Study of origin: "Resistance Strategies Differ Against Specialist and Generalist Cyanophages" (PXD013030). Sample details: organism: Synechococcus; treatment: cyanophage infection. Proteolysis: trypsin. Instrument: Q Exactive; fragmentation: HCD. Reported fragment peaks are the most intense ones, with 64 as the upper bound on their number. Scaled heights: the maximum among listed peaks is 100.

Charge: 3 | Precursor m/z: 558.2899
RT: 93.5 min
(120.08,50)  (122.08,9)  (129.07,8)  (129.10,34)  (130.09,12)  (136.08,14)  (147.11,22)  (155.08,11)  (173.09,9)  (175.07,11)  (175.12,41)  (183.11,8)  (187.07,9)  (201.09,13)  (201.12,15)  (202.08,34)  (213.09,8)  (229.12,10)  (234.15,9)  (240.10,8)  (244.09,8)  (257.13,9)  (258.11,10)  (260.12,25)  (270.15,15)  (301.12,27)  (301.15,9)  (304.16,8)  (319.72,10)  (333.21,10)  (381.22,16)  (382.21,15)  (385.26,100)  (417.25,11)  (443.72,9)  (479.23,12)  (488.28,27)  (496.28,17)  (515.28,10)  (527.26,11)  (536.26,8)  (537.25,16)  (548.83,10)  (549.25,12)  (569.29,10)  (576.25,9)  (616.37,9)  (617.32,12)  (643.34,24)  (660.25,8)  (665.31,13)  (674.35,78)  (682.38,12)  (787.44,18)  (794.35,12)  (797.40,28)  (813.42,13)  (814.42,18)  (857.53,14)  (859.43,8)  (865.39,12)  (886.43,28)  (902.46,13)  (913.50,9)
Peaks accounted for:
mz,ion
175.12,y1+ +R
304.16,y2+ +E
417.25,y3+ +I
488.28,y4+ +A
617.32,y5+ +E
674.35,y6+ +G
787.44,y7+ +L
902.46,y8+ +D
515.28,b4+
643.34,b5+ +Q
886.43,b7+ +QD
443.72,b7++
270.15,b2-NH3+
240.10,int(GEA-H2O)
258.11,int(GEA)
Candidate peptides: {"[Carbamidomethyl]-TKVEQQDLGEAIER": "low", "TK[Carbamidomethyl]VEQQDLGEAIER": "very low"}
The fragments leave the site open.
Measured neutral mass: 1671.848 Da